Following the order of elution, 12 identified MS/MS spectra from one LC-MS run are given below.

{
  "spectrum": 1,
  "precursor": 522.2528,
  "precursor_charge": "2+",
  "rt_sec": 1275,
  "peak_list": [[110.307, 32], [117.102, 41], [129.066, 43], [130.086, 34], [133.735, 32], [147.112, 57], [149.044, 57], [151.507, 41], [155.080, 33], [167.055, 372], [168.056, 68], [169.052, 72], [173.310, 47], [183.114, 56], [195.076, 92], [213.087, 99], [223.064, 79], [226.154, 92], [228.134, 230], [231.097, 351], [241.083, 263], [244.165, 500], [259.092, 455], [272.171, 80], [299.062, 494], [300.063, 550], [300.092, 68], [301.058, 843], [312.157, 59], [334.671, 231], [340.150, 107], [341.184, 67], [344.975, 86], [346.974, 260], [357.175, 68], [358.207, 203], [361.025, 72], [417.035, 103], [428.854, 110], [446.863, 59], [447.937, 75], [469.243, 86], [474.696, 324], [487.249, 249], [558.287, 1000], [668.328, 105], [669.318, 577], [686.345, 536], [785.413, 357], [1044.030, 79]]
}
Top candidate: EEVQAENPK (confidence 99%)
Modified residues: none | Molecular formula: C43H70N12O18 | Mass error: -2.0 ppm | From protein: Beta-1,4-galactosyltransferase 4 (B4GALT4, O60513) | Neutral mass: 1042.491 Da
Fragment ions:
- y1, 147.112
- y2, 244.165
- y3, 358.207
- y4, 487.249
- y5, 558.287
- y6, 686.345
- y7, 785.413
- b2, 259.092
- y1-NH3, 130.086
- y2-H2O, 226.154
- y3-NH3, 341.184
- y4-H2O, 469.243
- y6-H2O, 668.328
- y6-NH3, 669.318
- y6-H2O++, 334.671
- b2-H2O, 241.083
- b3-H2O, 340.150
- a2, 231.097
- internal VQ, 228.134
- internal EVQ, 357.175

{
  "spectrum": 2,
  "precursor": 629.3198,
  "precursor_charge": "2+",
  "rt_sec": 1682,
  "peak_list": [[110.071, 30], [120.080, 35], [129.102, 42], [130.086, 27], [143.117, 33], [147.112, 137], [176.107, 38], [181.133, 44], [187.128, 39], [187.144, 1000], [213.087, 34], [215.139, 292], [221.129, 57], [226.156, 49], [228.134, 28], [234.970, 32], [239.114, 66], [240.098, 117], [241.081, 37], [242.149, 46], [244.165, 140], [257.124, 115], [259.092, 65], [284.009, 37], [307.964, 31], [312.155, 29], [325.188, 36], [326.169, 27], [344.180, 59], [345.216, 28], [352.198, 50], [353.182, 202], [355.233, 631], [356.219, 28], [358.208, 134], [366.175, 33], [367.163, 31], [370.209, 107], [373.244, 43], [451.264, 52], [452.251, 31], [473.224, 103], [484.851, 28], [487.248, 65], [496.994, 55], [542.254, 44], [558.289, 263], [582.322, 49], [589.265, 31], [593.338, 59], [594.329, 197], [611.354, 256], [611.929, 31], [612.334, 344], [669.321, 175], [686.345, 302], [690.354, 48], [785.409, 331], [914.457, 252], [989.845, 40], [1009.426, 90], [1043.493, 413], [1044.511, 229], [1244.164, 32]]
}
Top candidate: TLEEVQAENPK (confidence 99%)
Modified residues: none | Molecular formula: C53H88N14O21 | Mass error: +0.2 ppm | From protein: Beta-1,4-galactosyltransferase 4 (B4GALT4, O60513) | Neutral mass: 1256.625 Da
Fragment ions:
- y1, 147.112
- y2, 244.165
- y3, 358.208
- y4, 487.248
- y5, 558.289
- y6, 686.345
- y7, 785.409
- y8, 914.457
- y9, 1043.493
- b2, 215.139
- b3, 344.180
- b4, 473.224
- y1-H2O, 129.102
- y1-NH3, 130.086
- y2-H2O, 226.156
- y6-NH3, 669.321
- b3-H2O, 326.169
- a2, 187.144
- internal VQ, 228.134
- internal EE-H2O, 241.081
- internal EE, 259.092

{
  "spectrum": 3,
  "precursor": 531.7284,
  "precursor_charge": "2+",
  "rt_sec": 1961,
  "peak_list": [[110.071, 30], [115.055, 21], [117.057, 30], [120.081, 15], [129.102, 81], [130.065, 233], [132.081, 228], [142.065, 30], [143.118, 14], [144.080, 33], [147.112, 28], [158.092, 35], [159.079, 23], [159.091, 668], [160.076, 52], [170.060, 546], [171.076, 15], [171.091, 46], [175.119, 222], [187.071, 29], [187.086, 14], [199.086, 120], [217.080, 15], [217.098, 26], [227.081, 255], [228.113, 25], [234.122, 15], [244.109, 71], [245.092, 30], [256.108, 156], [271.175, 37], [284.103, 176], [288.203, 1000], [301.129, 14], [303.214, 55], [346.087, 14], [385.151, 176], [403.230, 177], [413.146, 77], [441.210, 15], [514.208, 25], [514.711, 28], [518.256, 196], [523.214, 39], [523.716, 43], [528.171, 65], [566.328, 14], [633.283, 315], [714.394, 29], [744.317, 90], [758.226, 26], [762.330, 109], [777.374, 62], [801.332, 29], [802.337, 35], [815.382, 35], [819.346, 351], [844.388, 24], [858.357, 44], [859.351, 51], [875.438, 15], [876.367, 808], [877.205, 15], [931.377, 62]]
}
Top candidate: WGGEDDDLR (confidence 99%)
Modified residues: none | Molecular formula: C44H63N13O18 | Mass error: +0.8 ppm | From protein: Beta-1,4-galactosyltransferase 4 (B4GALT4, O60513) | Neutral mass: 1061.442 Da
Fragment ions:
- y1, 175.119
- y2, 288.203
- y3, 403.230
- y4, 518.256
- y5, 633.283
- y6, 762.330
- y7, 819.346
- y8, 876.367
- b2, 244.109
- b3, 301.129
- y1-NH3, 158.092
- y2-NH3, 271.175
- y6-H2O, 744.317
- y7-H2O, 801.332
- y8-H2O, 858.357
- precursor-NH3++, 523.214
- internal GE, 187.071
- internal DDD, 346.087
- W immonium, 159.091
- precursor-NH3++ isotope, 523.716

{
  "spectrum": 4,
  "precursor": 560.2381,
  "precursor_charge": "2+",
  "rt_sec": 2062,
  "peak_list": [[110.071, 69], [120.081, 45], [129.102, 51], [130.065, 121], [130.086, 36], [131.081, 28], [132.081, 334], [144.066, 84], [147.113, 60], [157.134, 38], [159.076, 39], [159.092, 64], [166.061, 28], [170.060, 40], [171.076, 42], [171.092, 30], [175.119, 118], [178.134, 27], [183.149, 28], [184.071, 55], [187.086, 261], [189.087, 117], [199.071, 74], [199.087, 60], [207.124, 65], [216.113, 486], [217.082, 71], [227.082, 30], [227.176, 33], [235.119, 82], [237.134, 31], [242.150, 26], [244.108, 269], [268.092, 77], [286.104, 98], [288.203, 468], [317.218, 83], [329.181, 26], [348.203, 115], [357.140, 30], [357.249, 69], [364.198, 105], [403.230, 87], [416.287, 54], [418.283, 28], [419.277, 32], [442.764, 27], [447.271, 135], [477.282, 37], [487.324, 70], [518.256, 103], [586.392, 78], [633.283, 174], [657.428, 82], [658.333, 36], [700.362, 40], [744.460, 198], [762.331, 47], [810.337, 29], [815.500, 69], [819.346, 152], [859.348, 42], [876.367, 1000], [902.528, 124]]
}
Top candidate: GWGGEDDDLR (confidence 99%)
Modified residues: none | Molecular formula: C46H66N14O19 | Mass error: -1.1 ppm | From protein: Beta-1,4-galactosyltransferase 4 (B4GALT4, O60513) | Neutral mass: 1118.462 Da
Fragment ions:
- y1, 175.119
- y2, 288.203
- y3, 403.230
- y4, 518.256
- y5, 633.283
- y6, 762.331
- y7, 819.346
- y8, 876.367
- b2, 244.108
- y8-NH3, 859.348
- a2, 216.113
- W immonium, 159.092

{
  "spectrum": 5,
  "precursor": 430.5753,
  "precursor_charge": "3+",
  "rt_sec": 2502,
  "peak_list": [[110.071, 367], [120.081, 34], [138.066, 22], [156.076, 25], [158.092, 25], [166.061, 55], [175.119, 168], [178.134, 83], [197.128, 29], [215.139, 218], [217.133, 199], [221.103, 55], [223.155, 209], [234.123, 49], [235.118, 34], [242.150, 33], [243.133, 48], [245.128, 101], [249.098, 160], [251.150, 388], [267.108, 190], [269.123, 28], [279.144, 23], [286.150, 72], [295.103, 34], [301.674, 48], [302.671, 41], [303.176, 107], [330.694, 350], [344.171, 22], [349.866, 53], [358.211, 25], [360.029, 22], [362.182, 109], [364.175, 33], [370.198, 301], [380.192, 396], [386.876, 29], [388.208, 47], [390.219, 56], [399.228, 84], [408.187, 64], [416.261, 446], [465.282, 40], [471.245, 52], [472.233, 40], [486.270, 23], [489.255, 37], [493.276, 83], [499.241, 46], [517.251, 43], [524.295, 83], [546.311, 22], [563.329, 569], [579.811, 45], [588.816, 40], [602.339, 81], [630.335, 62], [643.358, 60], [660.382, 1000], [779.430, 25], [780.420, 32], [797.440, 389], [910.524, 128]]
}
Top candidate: LEHLHPFLQR (confidence 99%)
Modified residues: none | Molecular formula: C60H92N18O14 | Mass error: +0.0 ppm | From protein: Beta-1,4-galactosyltransferase 4 (B4GALT4, O60513) | Neutral mass: 1288.704 Da
Fragment ions:
- y1, 175.119
- y2, 303.176
- y3, 416.261
- y4, 563.329
- y5, 660.382
- y5++, 330.694
- y6, 797.440
- y6++, 399.228
- y7, 910.524
- y8++, 524.295
- y8+++, 349.866
- y9++, 588.816
- b2, 243.133
- b3, 380.192
- b4, 493.276
- b5, 630.335
- y1-NH3, 158.092
- y2-NH3, 286.150
- y5-NH3, 643.358
- y6-NH3, 780.420
- y9-H2O++, 579.811
- b3-H2O, 362.182
- a2, 215.139
- a4, 465.282
- a5, 602.339
- internal PF-CO, 217.133
- internal HL-CO, 223.155
- internal HP, 235.118
- internal LQ, 242.150
- internal PF, 245.128
- internal EH-H2O, 249.098
- internal HL, 251.150
- internal EH, 267.108
- internal PFL, 358.211
- internal HLH, 388.208
- internal PFLQ, 486.270
- internal EHLH, 517.251
- H immonium, 110.071
- F immonium, 120.081

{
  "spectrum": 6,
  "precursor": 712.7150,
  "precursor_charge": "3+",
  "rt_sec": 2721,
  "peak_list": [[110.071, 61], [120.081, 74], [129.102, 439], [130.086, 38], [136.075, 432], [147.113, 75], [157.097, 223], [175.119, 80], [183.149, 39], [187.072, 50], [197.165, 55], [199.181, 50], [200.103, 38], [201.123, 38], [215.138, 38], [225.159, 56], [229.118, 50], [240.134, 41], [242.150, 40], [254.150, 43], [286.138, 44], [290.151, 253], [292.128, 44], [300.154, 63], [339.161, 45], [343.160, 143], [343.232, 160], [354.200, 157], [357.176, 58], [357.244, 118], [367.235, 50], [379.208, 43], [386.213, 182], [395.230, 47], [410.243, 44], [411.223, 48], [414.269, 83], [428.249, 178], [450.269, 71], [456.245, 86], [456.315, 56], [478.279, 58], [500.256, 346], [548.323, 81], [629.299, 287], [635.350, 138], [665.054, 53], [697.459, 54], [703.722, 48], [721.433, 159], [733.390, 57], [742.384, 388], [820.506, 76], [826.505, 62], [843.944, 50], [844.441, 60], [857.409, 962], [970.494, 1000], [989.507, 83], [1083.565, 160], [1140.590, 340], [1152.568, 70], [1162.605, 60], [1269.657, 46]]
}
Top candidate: (ac)-QQKRKGVEGLIDIENPNR (confidence 90%)
Modified residues: acetylation on the N-terminus | Molecular formula: C90H154N30O30 | Mass error: -10.1 ppm | From protein: 28 kDa heat- and acid-stable phosphoprotein (PDAP1, Q13442) | Neutral mass: 2135.123 Da
Fragment ions:
- y1, 175.119
- y3, 386.213
- y4, 500.256
- y5, 629.299
- y6, 742.384
- y7, 857.409
- y8, 970.494
- y10, 1140.590
- internal GV-CO, 129.102
- internal GV, 157.097
- internal EG, 187.072
- internal VE-CO, 201.123
- internal VE, 229.118
- internal GVE, 286.138
- internal EGL, 300.154
- internal GVEG, 343.160
- internal IEN, 357.176

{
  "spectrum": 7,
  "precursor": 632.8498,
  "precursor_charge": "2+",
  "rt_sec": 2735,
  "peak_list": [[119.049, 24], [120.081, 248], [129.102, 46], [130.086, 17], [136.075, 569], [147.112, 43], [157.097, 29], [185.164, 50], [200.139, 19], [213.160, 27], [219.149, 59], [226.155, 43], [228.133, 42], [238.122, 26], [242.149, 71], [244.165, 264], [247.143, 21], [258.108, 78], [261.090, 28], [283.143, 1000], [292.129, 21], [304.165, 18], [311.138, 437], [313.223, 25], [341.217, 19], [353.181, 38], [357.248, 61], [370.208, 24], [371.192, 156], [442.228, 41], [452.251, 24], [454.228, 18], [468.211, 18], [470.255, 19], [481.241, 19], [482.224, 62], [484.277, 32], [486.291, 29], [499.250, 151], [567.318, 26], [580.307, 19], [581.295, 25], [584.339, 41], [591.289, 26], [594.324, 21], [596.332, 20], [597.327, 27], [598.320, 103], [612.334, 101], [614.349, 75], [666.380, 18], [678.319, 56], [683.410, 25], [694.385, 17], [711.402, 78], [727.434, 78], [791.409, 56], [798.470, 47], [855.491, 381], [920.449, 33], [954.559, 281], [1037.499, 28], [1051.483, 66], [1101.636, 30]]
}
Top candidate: YFVGAIQEIPK (confidence 99%)
Modified residues: none | Molecular formula: C61H93N13O16 | Mass error: -1.0 ppm | From protein: Beta-1,4-galactosyltransferase 4 (B4GALT4, O60513) | Neutral mass: 1263.685 Da
Fragment ions:
- y1, 147.112
- y2, 244.165
- y3, 357.248
- y4, 486.291
- y5, 614.349
- y6, 727.434
- y7, 798.470
- y8, 855.491
- y9, 954.559
- y10, 1101.636
- b2, 311.138
- y1-H2O, 129.102
- y1-NH3, 130.086
- y2-H2O, 226.155
- y5-NH3, 597.327
- a2, 283.143
- internal VG, 157.097
- internal FV-CO, 219.149
- internal VGA, 228.133
- internal IQ, 242.149
- internal FV, 247.143
- internal QE, 258.108
- internal FVG, 304.165
- internal VGAI, 341.217
- internal IQE-H2O, 353.181
- internal GAIQ, 370.208
- internal IQE, 371.192
- internal AIQE, 442.228
- internal IQEI, 484.277
- F immonium, 120.081
- Y immonium, 136.075

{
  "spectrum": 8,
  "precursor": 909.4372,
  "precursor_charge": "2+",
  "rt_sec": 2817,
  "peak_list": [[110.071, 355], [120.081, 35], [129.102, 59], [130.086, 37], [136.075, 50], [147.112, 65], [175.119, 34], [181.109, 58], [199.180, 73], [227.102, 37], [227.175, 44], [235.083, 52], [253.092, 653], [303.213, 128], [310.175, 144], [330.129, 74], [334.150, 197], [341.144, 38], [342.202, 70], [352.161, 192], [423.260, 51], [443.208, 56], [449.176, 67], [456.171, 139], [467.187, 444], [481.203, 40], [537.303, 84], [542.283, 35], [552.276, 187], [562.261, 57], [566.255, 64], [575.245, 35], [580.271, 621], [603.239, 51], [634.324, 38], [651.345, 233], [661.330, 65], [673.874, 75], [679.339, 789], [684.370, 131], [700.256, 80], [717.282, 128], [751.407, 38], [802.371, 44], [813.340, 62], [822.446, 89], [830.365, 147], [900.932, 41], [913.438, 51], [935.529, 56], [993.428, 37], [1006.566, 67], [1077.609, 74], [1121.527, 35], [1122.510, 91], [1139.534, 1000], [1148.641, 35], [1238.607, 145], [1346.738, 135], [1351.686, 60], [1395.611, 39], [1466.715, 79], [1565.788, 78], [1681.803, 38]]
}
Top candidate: HDVDLVPENDFNLYK (confidence 99%)
Modified residues: none | Molecular formula: C82H120N20O27 | Mass error: -1.8 ppm | From protein: Beta-1,4-galactosyltransferase 4 (B4GALT4, O60513) | Neutral mass: 1816.860 Da
Fragment ions:
- y1, 147.112
- y2, 310.175
- y3, 423.260
- y4, 537.303
- y5, 684.370
- y7, 913.438
- y9, 1139.534
- y10, 1238.607
- y11, 1351.686
- y12, 1466.715
- y13, 1565.788
- b2, 253.092
- b3, 352.161
- b4, 467.187
- b5, 580.271
- b6, 679.339
- b12, 1395.611
- y1-H2O, 129.102
- y1-NH3, 130.086
- y9-H2O, 1121.527
- y9-NH3, 1122.510
- b2-H2O, 235.083
- b3-H2O, 334.150
- b4-H2O, 449.176
- b5-H2O, 562.261
- b6-H2O, 661.330
- a5, 552.276
- a6, 651.345
- internal PE, 227.102
- internal DVD, 330.129
- internal PEN, 341.144
- internal PEND, 456.171
- internal PENDF, 603.239
- internal PENDFN, 717.282
- H immonium, 110.071
- F immonium, 120.081
- Y immonium, 136.075

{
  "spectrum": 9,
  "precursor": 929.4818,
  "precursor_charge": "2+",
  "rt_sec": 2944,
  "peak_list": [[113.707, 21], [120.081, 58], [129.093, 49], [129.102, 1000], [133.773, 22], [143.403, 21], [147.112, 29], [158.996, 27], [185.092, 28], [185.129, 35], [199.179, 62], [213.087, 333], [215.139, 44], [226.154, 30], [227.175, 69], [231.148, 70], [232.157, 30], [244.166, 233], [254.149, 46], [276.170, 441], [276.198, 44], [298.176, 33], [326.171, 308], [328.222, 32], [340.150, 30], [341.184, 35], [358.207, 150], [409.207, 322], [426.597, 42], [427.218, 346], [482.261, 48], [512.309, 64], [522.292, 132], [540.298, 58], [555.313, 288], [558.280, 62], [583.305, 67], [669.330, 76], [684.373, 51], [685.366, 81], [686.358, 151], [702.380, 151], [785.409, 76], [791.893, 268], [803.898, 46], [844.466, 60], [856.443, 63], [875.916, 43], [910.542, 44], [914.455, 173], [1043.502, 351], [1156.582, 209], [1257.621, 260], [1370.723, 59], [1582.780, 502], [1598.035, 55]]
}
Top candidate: FKPDLTLEEVQAENPK (confidence 99%)
Modified residues: none | Molecular formula: C83H132N20O28 | Mass error: -1.6 ppm | From protein: Beta-1,4-galactosyltransferase 4 (B4GALT4, O60513) | Neutral mass: 1856.949 Da
Fragment ions:
- y1, 147.112
- y2, 244.166
- y3, 358.207
- y5, 558.280
- y6, 686.358
- y7, 785.409
- y8, 914.455
- y9, 1043.502
- y10, 1156.582
- y11, 1257.621
- y12, 1370.723
- y14, 1582.780
- y14++, 791.893
- b2, 276.170
- b6, 702.380
- b15++, 856.443
- y1-H2O, 129.102
- y2-H2O, 226.154
- y3-NH3, 341.184
- y6-NH3, 669.330
- b6-H2O, 684.373
- b6-NH3, 685.366
- internal PD-CO, 185.092
- internal PD, 213.087
- internal LT, 215.139
- internal PDL, 326.171
- internal LTL, 328.222
- internal PDLT, 427.218
- internal PDLTL, 540.298
- F immonium, 120.081

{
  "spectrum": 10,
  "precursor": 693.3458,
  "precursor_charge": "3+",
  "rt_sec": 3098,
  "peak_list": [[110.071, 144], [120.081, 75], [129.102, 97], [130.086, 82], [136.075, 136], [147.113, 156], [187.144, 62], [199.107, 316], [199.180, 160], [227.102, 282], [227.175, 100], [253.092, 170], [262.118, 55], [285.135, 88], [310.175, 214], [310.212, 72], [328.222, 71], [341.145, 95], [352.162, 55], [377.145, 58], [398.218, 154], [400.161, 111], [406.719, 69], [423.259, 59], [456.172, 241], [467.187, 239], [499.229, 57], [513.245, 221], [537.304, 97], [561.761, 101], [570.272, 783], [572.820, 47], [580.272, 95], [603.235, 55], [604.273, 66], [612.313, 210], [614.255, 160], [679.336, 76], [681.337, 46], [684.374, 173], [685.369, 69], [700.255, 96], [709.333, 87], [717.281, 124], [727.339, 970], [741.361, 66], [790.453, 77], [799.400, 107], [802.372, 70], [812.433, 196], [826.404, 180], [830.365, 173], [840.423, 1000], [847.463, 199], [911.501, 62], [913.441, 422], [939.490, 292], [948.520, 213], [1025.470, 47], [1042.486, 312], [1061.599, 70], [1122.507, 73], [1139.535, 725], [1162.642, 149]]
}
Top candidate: IFHDVDLVPENDFNLYK (confidence 99%)
Modified residues: none | Molecular formula: C97H140N22O29 | Mass error: -0.0 ppm | From protein: Beta-1,4-galactosyltransferase 4 (B4GALT4, O60513) | Neutral mass: 2077.016 Da
Fragment ions:
- y1, 147.113
- y2, 310.175
- y3, 423.259
- y4, 537.304
- y5, 684.374
- y6, 799.400
- y7, 913.441
- y8, 1042.486
- y9, 1139.535
- y9++, 570.272
- b3, 398.218
- b4, 513.245
- b5, 612.313
- b6, 727.339
- b7, 840.423
- b8, 939.490
- y1-H2O, 129.102
- y1-NH3, 130.086
- y9-NH3, 1122.507
- y9-NH3++, 561.761
- b6-H2O, 709.333
- a7, 812.433
- a8, 911.501
- internal PE-CO, 199.107
- internal PE, 227.102
- internal HD, 253.092
- internal FN, 262.118
- internal FH, 285.135
- internal LVP, 310.212
- internal PEN, 341.145
- internal HDV, 352.162
- internal NDF, 377.145
- internal FHD, 400.161
- internal PEND, 456.172
- internal HDVD, 467.187
- internal FHDV, 499.229
- internal PENDFN, 717.281
- H immonium, 110.071
- F immonium, 120.081
- Y immonium, 136.075

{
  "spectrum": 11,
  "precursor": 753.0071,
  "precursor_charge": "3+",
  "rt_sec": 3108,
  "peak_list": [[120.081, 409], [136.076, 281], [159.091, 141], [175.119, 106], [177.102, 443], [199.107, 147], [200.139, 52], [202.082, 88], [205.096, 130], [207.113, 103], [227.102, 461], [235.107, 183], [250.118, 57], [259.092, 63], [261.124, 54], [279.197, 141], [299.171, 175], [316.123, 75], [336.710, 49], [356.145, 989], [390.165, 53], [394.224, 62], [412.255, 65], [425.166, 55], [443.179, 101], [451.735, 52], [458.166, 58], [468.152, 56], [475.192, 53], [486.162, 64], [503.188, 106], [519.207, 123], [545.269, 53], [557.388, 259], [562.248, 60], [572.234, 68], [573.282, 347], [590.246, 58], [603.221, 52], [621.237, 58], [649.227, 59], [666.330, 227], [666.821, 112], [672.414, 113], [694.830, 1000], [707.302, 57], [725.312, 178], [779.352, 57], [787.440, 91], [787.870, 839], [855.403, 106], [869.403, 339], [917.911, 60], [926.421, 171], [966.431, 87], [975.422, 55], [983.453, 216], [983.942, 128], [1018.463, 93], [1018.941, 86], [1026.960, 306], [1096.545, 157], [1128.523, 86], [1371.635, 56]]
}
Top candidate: GFSNNYWGWGGEDDDLRLR (confidence 99%)
Modified residues: none | Molecular formula: C100H137N29O32 | Mass error: +0.5 ppm | From protein: Beta-1,4-galactosyltransferase 4 (B4GALT4, O60513) | Neutral mass: 2255.999 Da
Fragment ions:
- y1, 175.119
- y4, 557.388
- y4++, 279.197
- y5, 672.414
- y5++, 336.710
- y6, 787.440
- y6++, 394.224
- y7++, 451.735
- y10++, 573.282
- y12++, 694.830
- y13++, 787.870
- y14++, 869.403
- y15++, 926.421
- y16++, 983.453
- y17++, 1026.960
- b2, 205.096
- y10-NH3, 1128.523
- y12-NH3, 1371.635
- y13-NH3++, 779.352
- y15-NH3++, 917.911
- b5-NH3, 503.188
- a2, 177.102
- internal SN, 202.082
- internal FS-CO, 207.113
- internal FS, 235.107
- internal SNN, 316.123
- F immonium, 120.081
- Y immonium, 136.076
- W immonium, 159.091

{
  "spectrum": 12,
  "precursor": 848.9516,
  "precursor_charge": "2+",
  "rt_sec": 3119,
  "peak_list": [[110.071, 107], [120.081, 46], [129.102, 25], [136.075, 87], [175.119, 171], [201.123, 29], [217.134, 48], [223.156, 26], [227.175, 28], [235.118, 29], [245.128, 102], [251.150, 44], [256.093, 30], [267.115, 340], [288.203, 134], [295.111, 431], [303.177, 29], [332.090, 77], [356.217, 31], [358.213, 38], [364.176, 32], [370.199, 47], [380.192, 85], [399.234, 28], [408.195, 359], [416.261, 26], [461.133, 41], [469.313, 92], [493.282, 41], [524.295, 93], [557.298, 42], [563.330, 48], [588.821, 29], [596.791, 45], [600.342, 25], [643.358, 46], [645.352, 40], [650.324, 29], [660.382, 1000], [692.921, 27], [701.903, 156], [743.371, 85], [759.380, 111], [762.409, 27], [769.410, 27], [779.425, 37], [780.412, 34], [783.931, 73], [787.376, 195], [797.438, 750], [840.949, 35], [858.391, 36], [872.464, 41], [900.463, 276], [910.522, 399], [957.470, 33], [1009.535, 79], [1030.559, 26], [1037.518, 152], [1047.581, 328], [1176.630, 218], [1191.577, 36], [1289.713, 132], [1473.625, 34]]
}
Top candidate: MYLLEHLHPFLQR (confidence 99%)
Modified residues: none | Molecular formula: C80H121N21O18S | Mass error: -1.9 ppm | From protein: Beta-1,4-galactosyltransferase 4 (B4GALT4, O60513) | Neutral mass: 1695.889 Da
Fragment ions:
- y1, 175.119
- y2, 303.177
- y3, 416.261
- y4, 563.330
- y5, 660.382
- y6, 797.438
- y7, 910.522
- y8, 1047.581
- y8++, 524.295
- y9, 1176.630
- y9++, 588.821
- y10, 1289.713
- y10++, 645.352
- y11++, 701.903
- b2, 295.111
- b3, 408.195
- b5, 650.324
- b6, 787.376
- b7, 900.463
- b8, 1037.518
- y3-NH3, 399.234
- y5-NH3, 643.358
- y6-NH3, 780.412
- y8-NH3, 1030.559
- a2, 267.115
- a6, 759.380
- a7, 872.464
- internal PF-CO, 217.134
- internal HL-CO, 223.156
- internal LL, 227.175
- internal HP, 235.118
- internal PF, 245.128
- internal HL, 251.150
- internal LLE, 356.217
- internal PFL, 358.213
- internal LEH, 380.192
- H immonium, 110.071
- F immonium, 120.081
- Y immonium, 136.075

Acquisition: The sample material stems from Homo sapiens. Fragmentation technique: HCD.